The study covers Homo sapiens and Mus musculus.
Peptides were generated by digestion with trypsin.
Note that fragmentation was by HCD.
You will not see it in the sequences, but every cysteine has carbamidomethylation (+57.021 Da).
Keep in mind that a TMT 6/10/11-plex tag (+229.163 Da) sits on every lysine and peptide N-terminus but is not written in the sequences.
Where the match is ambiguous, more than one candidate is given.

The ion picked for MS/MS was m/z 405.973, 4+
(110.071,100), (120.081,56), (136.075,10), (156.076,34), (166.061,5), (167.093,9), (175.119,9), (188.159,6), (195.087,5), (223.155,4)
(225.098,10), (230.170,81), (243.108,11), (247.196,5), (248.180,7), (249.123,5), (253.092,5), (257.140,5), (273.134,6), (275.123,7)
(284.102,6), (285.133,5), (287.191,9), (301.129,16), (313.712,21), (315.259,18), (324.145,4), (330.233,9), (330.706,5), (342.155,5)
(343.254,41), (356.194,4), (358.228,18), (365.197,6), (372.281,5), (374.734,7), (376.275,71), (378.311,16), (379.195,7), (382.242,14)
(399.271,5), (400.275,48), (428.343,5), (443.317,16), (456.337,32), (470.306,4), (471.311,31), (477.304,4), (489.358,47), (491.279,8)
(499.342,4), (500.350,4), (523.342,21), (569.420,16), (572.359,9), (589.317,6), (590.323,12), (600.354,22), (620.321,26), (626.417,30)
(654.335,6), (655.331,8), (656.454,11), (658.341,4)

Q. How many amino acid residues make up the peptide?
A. Its length is 9 residues.

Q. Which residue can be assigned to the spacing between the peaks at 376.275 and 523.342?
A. Difference 147.067, in line with phenylalanine (F) (residue mass 147.068).

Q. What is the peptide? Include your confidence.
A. QFDHFGHFK
Estimated confidence: secure
Other possibilities: -

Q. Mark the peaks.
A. y1 (376.28); y2 (523.34); y3^2+ (330.71); b1 (358.23); b3 (620.32); b4^2+ (379.20); a1 (330.23); a2 (477.30); int(HFG) (342.16); H immonium (110.07); F immonium (120.08); whole tag (230.17)